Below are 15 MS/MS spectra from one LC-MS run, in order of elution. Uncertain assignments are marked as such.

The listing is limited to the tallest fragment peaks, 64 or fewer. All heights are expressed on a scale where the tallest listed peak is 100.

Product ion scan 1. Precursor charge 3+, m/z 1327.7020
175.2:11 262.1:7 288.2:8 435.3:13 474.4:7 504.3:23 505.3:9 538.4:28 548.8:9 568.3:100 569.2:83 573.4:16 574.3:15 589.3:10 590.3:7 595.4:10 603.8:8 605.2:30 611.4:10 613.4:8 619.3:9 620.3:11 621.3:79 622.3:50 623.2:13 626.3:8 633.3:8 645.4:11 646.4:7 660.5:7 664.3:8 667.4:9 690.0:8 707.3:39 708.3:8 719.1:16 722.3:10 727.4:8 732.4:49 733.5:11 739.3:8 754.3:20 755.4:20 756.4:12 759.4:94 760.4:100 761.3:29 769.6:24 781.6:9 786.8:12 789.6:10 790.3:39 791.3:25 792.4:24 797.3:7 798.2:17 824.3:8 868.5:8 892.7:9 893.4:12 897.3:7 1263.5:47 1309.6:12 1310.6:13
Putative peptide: VRQLEALADGIM[+15.9949]DAALVSVREQARPTAQQSETELLR (very weak, 15%); alternatively EPPITGIHEFNGYQIIPTVSGGLAQIQQRLM[+15.9949]EALDK picked at isotope +1 (very weak, 15%)
Measured neutral mass: 3980.084 Da
Interpreted peaks (top candidate):
y(1)+	175.2
y(2)+	288.2
y(5)-H2O+	613.4
b(5)+	626.3
y(6)+	760.4
y(6)+ 13C	761.3

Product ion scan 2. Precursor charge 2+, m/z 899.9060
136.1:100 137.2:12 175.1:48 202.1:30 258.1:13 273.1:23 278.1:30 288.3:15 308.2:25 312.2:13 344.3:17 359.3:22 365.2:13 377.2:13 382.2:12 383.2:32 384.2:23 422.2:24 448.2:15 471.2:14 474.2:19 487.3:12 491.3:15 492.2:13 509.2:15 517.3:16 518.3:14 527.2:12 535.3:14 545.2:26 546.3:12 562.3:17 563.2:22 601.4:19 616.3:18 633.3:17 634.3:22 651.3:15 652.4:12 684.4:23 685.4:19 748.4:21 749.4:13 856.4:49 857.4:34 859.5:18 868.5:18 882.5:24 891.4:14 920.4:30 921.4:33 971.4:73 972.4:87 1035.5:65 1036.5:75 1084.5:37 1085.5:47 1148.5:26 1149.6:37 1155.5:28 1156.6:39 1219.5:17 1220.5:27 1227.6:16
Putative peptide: SGYNSAALN[+0.9840]GDM[+15.9949]NQALR (strong, 95%)
Molecular formula: C72H115N23O29S | Backbone bonds with an ion: 14 of 16 | Measured neutral mass: 1797.797 Da
Interpreted peaks:
Y immonium	136.1
y(1)+	175.1
y(2)+	288.3
b(3)+	308.2
y(3)+	359.3
b(4)+	422.2
y(4)+	487.3
b(5)-H2O+	491.3
b(5)+	509.2
b(6)-H2O+	562.3
b(6)-NH3+	563.2
y(5)+	601.4
b(7)-H2O+	633.3
b(7)-NH3+	634.3
b(7)+	651.3
y(6)+	748.4
y(16)++	856.4
y(8)+	920.4
y(9)+	1035.5
y(10)+	1148.5
y(11)+	1219.5

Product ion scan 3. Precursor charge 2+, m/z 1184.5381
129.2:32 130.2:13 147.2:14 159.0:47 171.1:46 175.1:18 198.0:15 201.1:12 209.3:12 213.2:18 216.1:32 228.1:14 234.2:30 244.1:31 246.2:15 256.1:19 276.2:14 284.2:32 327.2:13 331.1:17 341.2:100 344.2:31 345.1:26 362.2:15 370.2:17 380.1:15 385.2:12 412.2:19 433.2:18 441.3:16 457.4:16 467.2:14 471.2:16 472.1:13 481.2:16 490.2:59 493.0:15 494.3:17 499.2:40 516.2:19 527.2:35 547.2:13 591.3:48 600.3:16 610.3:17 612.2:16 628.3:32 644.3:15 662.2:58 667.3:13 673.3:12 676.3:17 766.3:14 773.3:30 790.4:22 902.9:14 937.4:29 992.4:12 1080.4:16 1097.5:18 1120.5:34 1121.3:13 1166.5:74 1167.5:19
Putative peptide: [+26.0157]-SGIGWTGSGGEQQC[+57.0215]FQATGAQSK (strong, 90%)
Backbone bonds with an ion: 15 of 22 | Measured neutral mass: 2367.062 Da
Interpreted peaks:
y(1)-H2O+	129.2
y(1)+	147.2
W immonium	159.0
b(2)+	171.1
y(2)-H2O+	216.1
y(2)+	234.2
a(3)+	256.1
b(3)+	284.2
b(4)+	341.2
y(3)-H2O+	344.2
y(3)+	362.2
y(4)+	433.2
y(5)+	490.2
b(5)+	527.2
y(6)+	591.3
a(6)+	600.3
b(6)-H2O+	610.3
b(6)+	628.3
y(7)-H2O+	644.3
y(7)+	662.2
b(7)-H2O+	667.3
y(8)+	790.4
y(9)+	937.4
y(10)-NH3+	1080.4
y(10)+	1097.5

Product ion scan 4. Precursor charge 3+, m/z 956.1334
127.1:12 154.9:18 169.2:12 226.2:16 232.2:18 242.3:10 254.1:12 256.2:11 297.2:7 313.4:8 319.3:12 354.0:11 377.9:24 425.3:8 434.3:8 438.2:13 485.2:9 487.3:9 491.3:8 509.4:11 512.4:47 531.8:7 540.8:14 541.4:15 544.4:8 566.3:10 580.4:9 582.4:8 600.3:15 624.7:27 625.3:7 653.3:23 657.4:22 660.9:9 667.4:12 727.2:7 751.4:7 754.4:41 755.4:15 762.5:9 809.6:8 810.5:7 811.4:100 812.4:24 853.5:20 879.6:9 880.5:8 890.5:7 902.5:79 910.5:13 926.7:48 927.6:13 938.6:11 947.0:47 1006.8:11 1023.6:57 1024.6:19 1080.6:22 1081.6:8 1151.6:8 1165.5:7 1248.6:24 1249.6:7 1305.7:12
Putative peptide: unknown
Measured neutral mass: 2865.378 Da

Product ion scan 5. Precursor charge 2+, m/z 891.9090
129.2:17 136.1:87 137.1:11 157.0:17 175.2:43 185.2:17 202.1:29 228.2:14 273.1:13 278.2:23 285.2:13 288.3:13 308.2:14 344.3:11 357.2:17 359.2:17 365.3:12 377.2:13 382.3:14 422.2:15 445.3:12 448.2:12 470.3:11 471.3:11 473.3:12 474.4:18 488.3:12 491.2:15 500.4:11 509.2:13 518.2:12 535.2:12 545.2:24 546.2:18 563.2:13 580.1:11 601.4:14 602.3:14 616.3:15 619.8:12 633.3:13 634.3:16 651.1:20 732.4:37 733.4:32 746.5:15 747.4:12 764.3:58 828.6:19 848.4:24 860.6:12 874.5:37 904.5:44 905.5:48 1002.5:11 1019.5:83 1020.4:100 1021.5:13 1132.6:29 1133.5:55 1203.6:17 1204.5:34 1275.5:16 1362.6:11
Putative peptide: SGYNSAALNGDMNQ[+0.9840]ALR (moderate, 70%); alternatively SGYNSAALN[+0.9840]GDMNQALR (very weak, 20%); alternatively SGYNSAALNGDMN[+0.9840]QALR (very weak, 5%)
Measured neutral mass: 1781.803 Da
Interpreted peaks (top candidate):
Y immonium	136.1
y(1)-H2O+	157.0
y(1)+	175.2
y(2)+	288.3
b(3)+	308.2
y(3)+	359.2
b(4)+	422.2
y(4)-H2O+	470.3
y(4)+	488.3
b(5)-H2O+	491.2
b(5)+	509.2
b(6)-NH3+	563.2
b(6)+	580.1
y(5)+	602.3
b(7)-H2O+	633.3
b(7)-NH3+	634.3
y(6)+	733.4
b(8)+	764.3
y(7)+	848.4
y(8)+	905.5
y(9)+	1019.5
y(10)+	1132.6
y(11)+	1203.6

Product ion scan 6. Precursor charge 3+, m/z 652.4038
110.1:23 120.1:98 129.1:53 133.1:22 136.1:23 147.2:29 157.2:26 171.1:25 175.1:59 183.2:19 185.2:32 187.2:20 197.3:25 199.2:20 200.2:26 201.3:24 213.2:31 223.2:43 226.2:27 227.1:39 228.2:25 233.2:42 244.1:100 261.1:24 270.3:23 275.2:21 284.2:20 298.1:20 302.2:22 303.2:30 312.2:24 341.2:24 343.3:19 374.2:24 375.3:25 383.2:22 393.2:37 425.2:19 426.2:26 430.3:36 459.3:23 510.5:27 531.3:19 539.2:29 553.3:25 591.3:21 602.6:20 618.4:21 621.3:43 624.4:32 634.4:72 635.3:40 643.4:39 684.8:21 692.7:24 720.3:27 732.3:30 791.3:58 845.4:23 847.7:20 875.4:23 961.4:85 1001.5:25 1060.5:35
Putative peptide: VLIHSAAGGVGLAALHIAKR picked at isotope +1 (strong, 90%)
Molecular formula: C88H152N28O22 | Backbone bonds with an ion: 8 of 19 | Measured neutral mass: 1954.190 Da (M+1 peak)
Interpreted peaks:
H immonium	110.1
y(1)+	175.1
a(2)+	185.2
b(2)+	213.2
y(4)++	244.1
a(3)+	298.1
y(2)+	303.2
y(3)+	374.2
b(8)++	375.3
b(6)+	621.3
y(5)+	624.4
b(17)++	791.3

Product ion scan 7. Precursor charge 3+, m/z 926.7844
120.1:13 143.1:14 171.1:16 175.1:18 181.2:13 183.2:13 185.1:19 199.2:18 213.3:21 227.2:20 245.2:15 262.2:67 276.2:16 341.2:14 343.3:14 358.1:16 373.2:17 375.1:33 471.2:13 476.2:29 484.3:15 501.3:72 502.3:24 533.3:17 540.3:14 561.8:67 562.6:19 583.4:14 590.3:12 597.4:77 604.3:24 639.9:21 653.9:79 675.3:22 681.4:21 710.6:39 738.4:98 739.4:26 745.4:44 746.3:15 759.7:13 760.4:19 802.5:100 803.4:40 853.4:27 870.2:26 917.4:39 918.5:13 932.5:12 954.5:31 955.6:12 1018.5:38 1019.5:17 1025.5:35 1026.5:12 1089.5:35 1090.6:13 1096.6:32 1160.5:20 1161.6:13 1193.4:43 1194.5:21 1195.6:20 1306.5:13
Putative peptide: no peptide assigned
Measured neutral mass: 2777.331 Da

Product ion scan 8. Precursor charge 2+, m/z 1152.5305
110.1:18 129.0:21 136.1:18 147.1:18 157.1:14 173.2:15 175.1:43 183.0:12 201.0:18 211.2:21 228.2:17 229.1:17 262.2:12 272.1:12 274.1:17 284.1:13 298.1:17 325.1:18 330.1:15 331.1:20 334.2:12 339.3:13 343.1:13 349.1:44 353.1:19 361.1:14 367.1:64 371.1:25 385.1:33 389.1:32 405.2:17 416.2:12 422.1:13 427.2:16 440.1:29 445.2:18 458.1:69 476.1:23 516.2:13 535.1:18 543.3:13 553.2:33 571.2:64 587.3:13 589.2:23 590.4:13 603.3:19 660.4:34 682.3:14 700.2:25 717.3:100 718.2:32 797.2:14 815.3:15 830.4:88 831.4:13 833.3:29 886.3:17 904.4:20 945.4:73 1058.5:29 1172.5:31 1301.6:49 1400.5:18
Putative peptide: [+42.0106]-EGC[+57.0215]SLEDAVENIDIGGPTMVR (strong, 85%)
Molecular formula: C94H154N26O37S2 | Backbone bonds with an ion: 17 of 20 | Measured neutral mass: 2303.046 Da
Interpreted peaks:
y(1)-H2O+	157.1
y(1)+	175.1
a(2)+	201.0
b(2)-H2O+	211.2
b(2)+	229.1
y(2)+	274.1
a(3)+	361.1
b(3)-H2O+	371.1
b(3)+	389.1
y(3)+	405.2
b(4)-H2O+	458.1
b(4)+	476.1
b(5)-H2O+	571.2
b(5)+	589.2
y(5)+	603.3
y(6)+	660.4
b(6)-H2O+	700.2
y(7)+	717.3
b(7)-H2O+	815.3
y(8)+	830.4
y(8)+ 13C	831.4
b(7)+	833.3
b(8)-H2O+	886.3
b(8)+	904.4
y(9)+	945.4
y(10)+	1058.5
y(11)+	1172.5
y(12)+	1301.6
y(13)+	1400.5

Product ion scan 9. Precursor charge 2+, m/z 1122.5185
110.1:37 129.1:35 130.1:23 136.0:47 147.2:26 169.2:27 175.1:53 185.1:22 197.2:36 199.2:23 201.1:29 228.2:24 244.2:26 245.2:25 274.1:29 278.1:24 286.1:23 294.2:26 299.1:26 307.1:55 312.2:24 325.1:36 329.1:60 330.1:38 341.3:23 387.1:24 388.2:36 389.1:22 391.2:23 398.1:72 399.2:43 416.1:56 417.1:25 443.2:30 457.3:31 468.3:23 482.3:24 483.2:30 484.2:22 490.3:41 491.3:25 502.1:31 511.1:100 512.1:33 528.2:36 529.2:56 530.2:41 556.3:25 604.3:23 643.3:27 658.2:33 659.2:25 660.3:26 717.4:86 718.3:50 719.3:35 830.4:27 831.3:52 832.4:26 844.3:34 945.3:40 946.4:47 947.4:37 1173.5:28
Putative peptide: [-18.0106]-EGC[+57.0215]SLEDAVENIDIGGPTMVR (moderate, 75%)
Measured neutral mass: 2243.022 Da
Interpreted peaks:
b(2)+	169.2
y(1)+	175.1
y(2)+	274.1
b(3)+	329.1
y(3)-H2O+	387.1
b(4)-H2O+	398.1
b(4)+	416.1
b(5)-H2O+	511.1
b(5)-H2O+ 13C	512.1
b(5)+	529.2
y(6)-NH3+	643.3
b(6)+	658.2
y(6)+	660.3
y(7)+	717.4
y(7)+ 13C	718.3
y(8)+	830.4
b(8)+	844.3

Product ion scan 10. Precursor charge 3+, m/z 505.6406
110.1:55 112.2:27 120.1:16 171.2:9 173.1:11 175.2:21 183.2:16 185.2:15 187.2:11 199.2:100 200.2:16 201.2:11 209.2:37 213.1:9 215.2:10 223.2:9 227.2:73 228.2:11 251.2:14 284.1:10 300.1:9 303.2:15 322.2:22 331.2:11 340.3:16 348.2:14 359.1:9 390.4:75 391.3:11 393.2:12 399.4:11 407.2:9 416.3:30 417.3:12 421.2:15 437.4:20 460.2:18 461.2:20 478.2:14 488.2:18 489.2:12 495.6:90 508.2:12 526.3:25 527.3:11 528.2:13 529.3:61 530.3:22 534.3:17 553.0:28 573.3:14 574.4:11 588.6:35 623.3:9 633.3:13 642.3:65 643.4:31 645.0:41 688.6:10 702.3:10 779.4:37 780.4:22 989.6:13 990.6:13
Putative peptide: [+26.0157]-ISLADPLHLILGAR (moderate, 70%); alternatively [+26.0157]-ISLADPLHLIIGAR (very weak, 20%)
Measured neutral mass: 1513.900 Da
Interpreted peaks (top candidate):
H immonium	110.1
a(1)+	112.2
y(1)+	175.2
a(2)+	199.2
b(2)+	227.2
y(3)+	303.2
b(3)+	340.3
y(7)++	390.4
b(4)-H2O+	393.2
y(4)+	416.3
y(4)+ 13C	417.3
b(8)++	437.4
y(9)++	495.6
b(5)-H2O+	508.2
b(5)+	526.3
b(5)+ 13C	527.3
y(5)+	529.3
y(5)+ 13C	530.3
y(10)++	553.0
y(11)++	588.6
b(6)+	623.3
y(6)+	642.3
y(6)+ 13C	643.4
y(12)++	645.0
y(13)++	688.6
y(7)+	779.4
y(7)+ 13C	780.4
y(9)+	989.6

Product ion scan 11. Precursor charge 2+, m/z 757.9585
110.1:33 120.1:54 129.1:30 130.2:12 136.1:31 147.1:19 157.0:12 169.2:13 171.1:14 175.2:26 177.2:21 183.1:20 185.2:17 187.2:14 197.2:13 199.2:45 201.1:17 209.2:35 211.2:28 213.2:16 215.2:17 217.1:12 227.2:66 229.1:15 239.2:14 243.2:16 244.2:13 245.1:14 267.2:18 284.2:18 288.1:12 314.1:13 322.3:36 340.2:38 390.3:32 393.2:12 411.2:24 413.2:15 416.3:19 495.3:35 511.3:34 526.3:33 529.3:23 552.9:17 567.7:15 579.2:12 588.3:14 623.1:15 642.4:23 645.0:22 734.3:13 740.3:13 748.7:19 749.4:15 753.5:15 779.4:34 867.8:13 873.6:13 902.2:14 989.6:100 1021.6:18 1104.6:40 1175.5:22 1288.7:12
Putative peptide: [+26.0157]-ISLADPLHLILGAR (moderate, 70%); alternatively [+26.0157]-ISLADPLHLIIGAR (very weak, 20%)
Measured neutral mass: 1513.902 Da
Interpreted peaks (top candidate):
H immonium	110.1
y(1)-H2O+	157.0
y(1)+	175.2
a(2)+	199.2
b(2)+	227.2
y(2)-NH3+	229.1
b(3)+	340.2
y(7)++	390.3
b(4)-H2O+	393.2
b(4)+	411.2
y(4)+	416.3
y(9)++	495.3
y(5)-H2O+	511.3
b(5)+	526.3
y(5)+	529.3
y(10)++	552.9
y(11)++	588.3
y(6)+	642.4
y(12)++	645.0
y(7)+	779.4
b(8)+	873.6
y(9)+	989.6
y(10)+	1104.6
y(12)+	1288.7

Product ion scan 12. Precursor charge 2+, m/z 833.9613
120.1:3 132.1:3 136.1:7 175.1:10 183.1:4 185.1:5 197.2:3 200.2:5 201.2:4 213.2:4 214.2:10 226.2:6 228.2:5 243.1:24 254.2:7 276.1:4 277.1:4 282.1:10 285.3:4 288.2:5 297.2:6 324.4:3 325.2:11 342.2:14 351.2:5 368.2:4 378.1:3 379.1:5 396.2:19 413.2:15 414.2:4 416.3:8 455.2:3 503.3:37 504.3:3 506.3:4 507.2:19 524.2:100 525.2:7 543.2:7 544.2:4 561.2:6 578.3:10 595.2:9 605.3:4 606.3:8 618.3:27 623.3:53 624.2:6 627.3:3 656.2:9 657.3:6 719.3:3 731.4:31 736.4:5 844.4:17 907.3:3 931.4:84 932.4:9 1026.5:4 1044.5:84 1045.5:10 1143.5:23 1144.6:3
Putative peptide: [-18.0106]-EAVNQVISLLDSGALR (moderate, 65%)
Measured neutral mass: 1665.908 Da
Interpreted peaks:
y(1)+	175.1
b(2)+	183.1
a(3)+	254.2
b(3)+	282.1
y(2)+	288.2
y(3)-NH3+	342.2
a(4)+	368.2
b(4)-H2O+	378.1
b(4)-NH3+	379.1
b(4)+	396.2
y(4)+	416.3
y(5)+	503.3
y(5)+ 13C	504.3
b(5)-H2O+	506.3
b(5)-NH3+	507.2
b(5)+	524.2
b(5)+ 13C	525.2
a(6)+	595.2
b(6)-H2O+	605.3
b(6)-NH3+	606.3
y(6)+	618.3
b(6)+	623.3
b(6)+ 13C	624.2
b(7)-NH3+	719.3
y(7)+	731.4
b(7)+	736.4
y(8)+	844.4
y(9)+	931.4
y(9)+ 13C	932.4
y(10)+	1044.5
y(10)+ 13C	1045.5
y(11)+	1143.5
y(11)+ 13C	1144.6

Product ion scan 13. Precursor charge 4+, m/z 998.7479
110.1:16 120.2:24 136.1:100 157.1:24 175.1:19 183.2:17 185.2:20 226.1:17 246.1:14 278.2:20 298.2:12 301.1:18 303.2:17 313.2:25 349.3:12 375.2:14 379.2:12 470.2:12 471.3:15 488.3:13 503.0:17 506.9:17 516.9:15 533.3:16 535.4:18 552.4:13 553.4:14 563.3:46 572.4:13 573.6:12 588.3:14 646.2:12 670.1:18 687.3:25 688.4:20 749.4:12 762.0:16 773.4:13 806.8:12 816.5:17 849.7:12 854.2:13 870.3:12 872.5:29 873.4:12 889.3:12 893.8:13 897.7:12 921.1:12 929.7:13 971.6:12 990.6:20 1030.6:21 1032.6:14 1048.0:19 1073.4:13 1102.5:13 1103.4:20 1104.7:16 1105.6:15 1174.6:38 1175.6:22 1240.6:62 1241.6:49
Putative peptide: VC[+57.0215]EVIVGILC[+57.0215]GGMMMMILPSTSDGTALLTALKN[+0.9840]MHAR (weak, 45%)
Measured neutral mass: 3990.962 Da
Interpreted peaks:
H immonium	110.1
y(1)-H2O+	157.1
y(1)+	175.1
y(2)+	246.1
y(6)++ or b(7)++	379.2
b(4)-H2O+	470.2
b(4)+	488.3
y(7)+ or b(8)+	870.3

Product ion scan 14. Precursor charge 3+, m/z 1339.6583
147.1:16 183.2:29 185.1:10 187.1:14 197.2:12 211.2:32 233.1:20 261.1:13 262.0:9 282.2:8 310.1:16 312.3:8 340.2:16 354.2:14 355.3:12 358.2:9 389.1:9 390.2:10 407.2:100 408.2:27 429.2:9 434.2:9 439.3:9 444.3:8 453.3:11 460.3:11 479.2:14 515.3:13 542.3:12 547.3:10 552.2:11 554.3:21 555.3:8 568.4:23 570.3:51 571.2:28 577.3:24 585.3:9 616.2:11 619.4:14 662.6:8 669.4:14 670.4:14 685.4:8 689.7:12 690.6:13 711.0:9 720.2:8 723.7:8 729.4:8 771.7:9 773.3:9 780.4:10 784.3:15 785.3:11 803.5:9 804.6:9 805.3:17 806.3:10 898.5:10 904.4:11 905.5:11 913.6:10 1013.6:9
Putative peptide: IAPIFFNTMEDAGALPIEVDVNNLNM[+15.9949]GDVIDVYPYK picked at isotope +3 (very weak, 20%); alternatively IAPIFFNTM[+15.9949]EDAGALPIEVDVNNLN[+0.9840]MGDVIDVYPYK picked at isotope +2 (very weak, 20%); alternatively IAPIFFNTM[+15.9949]EDAGALPIEVDVNN[+0.9840]LNMGDVIDVYPYK picked at isotope +2 (very weak, 15%); alternatively IAPIFFNTM[+15.9949]EDAGALPIEVDVN[+0.9840]NLNMGDVIDVYPYK picked at isotope +2 (very weak, 15%)
Measured neutral mass: 4015.953 Da (M+3 peak)
Interpreted peaks (top candidate):
y(1)+	147.1
b(2)+	185.1
b(3)+	282.2
y(2)+	310.1
y(3)-NH3+	390.2
y(3)+	407.2
y(3)+ 13C	408.2
b(5)+	542.3
y(4)-H2O+	552.2
y(4)+	570.3
y(5)+	669.4
y(6)+	784.3
b(7)+	803.5
b(8)+	904.4

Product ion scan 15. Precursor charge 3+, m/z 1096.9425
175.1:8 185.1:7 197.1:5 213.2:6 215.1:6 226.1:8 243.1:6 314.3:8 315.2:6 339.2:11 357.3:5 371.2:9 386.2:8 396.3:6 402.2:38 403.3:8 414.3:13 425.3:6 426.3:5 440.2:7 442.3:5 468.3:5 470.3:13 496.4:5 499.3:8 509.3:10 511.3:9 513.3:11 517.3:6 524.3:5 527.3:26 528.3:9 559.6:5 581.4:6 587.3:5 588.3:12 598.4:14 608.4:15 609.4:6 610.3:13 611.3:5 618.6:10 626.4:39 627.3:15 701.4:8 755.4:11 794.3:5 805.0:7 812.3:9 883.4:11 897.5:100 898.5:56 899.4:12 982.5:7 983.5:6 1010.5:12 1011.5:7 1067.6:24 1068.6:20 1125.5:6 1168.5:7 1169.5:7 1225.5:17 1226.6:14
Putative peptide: IVTGVGVPQ[+0.9840]ITAVSDAVEALEGLGIPVIADGGIR picked at isotope +1 (strong, 85%)
Molecular formula: C146H247N37O48 | Backbone bonds with an ion: 16 of 33 | Measured neutral mass: 3287.806 Da (M+1 peak)
Interpreted peaks:
y(1)+	175.1
a(2)+	185.1
b(2)+	213.2
b(3)+	314.3
b(4)+	371.2
y(4)+	402.2
y(4)+ 13C	403.3
a(5)+	442.3
b(5)+	470.3
a(6)+ or y(5)-H2O+	499.3
b(6)-H2O+	509.3
y(5)+	517.3
b(6)+	527.3
b(6)+ 13C	528.3
y(6)+	588.3
a(7)+	598.4
b(7)-H2O+	608.4
b(7)-H2O+ 13C	609.4
b(7)+	626.4
b(7)+ 13C	627.3
y(7)+	701.4
b(16)++	755.4
b(17)++	805.0
y(9)+	897.5
y(9)+ 13C	898.5
y(10)+	1010.5
y(10)+ 13C	1011.5
y(11)+	1067.6
y(11)+ 13C	1068.6

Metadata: Digestion: trypsin. The data come from Orbitrap Fusion Lumos. Fragment tolerance: 0.5 m/z.